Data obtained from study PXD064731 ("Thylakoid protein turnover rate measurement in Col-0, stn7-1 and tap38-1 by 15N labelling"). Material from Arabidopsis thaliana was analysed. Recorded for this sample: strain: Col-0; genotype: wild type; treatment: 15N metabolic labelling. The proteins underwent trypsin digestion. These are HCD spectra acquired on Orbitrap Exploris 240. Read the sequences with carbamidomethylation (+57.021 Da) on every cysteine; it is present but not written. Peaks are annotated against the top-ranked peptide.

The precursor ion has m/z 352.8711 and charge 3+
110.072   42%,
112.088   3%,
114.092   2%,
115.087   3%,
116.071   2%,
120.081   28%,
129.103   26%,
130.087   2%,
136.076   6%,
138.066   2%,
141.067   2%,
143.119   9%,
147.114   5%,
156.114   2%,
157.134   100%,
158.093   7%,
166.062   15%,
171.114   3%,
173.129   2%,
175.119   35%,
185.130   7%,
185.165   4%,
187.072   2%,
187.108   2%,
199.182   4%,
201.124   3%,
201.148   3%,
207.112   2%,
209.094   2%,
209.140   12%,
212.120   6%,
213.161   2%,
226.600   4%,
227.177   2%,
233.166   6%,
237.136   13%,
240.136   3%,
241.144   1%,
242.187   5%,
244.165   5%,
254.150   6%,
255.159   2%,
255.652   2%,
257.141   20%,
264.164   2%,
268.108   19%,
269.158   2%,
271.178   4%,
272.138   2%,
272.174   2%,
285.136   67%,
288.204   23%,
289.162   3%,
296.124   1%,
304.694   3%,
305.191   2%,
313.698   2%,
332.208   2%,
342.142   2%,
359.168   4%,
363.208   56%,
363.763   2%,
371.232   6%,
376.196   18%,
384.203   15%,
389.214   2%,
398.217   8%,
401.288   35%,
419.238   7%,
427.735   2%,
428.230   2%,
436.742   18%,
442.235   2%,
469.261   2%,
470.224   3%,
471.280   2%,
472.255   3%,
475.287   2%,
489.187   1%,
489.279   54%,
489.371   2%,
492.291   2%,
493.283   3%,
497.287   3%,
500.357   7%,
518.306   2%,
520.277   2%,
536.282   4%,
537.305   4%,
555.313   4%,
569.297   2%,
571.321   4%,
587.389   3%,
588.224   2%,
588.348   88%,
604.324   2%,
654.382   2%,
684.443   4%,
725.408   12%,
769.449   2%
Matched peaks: 175.119 (y1), 289.162 (y2), 376.196 (y3), 489.279 (y4), 588.348 (y5), 725.408 (y6), 363.208 (y6^2), 436.742 (y7^2), 493.283 (y8^2), 185.130 (b2), 469.261 (b4), 158.093 (y1-NH3), 272.138 (y2-NH3), 359.168 (y3-NH3), 472.255 (y4-NH3), 571.321 (y5-NH3), 427.735 (y7-H2O^2), 428.230 (y7-NH3^2), 157.134 (a2), 173.129 (internal-LS-CO), 185.165 (internal-VL-CO), 201.124 (internal-LS), 209.140 (internal-HV-CO), 213.161 (internal-VL), 237.136 (internal-HV), 257.141 (internal-FH-CO), 285.136 (internal-FH), 384.203 (internal-FHV), 398.217 (internal-IFH), 497.287 (internal-IFHV), 110.072 (imm. H), 112.088 (imm. R-NH3), 120.081 (imm. F)
Best match: AIFHVLSNR - 99%
Molecular formula: C48H77N15O12; Precursor mass error: +3.6 ppm; Share of listed intensity explained: 68%; Bonds covered: 8 of 8; Measured neutral mass: 1055.591 Da; Order not fixed by the main ion series: none
Probable co-eluting peptide: LKEPSVLLR/3 at m/z 352.23, with 242.187 (b2), 288.204 (y2), 371.232 (b3), 401.288 (y3), 500.357 (y4), 555.313 (b5), 587.389 (y5), 654.382 (b6), 684.443 (y6)